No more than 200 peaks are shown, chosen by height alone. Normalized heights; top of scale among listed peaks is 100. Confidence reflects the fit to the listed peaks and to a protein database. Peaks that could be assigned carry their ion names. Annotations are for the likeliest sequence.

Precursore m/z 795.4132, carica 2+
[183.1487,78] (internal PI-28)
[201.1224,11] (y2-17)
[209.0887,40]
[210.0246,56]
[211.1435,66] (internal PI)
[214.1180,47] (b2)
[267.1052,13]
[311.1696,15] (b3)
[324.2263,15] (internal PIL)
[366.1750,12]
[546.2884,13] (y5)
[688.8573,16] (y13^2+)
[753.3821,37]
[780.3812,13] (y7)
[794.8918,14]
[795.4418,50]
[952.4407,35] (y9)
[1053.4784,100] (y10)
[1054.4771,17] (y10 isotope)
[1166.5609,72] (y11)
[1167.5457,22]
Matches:
1) VNPILTGDYAAEQAK (confidence 0.99)
Chemical formula: C70H112N18O24 | Theoretical neutral mass: 1588.8097 Da | Protein: Methionine--tRNA ligase (metG, A0A9R0P668) | Species: Amycolatopsis mediterranei | Observed mass: 1588.812 Da | Residues the ladder does not order: V1-N2, G7-D8, Y9-A10, A11-K15

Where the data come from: This sample is of Amycolatopsis mediterranei S699 origin. Experimental condition: material: cells. Protease for the digest: trypsin. Instrument for these spectra: Q Exactive.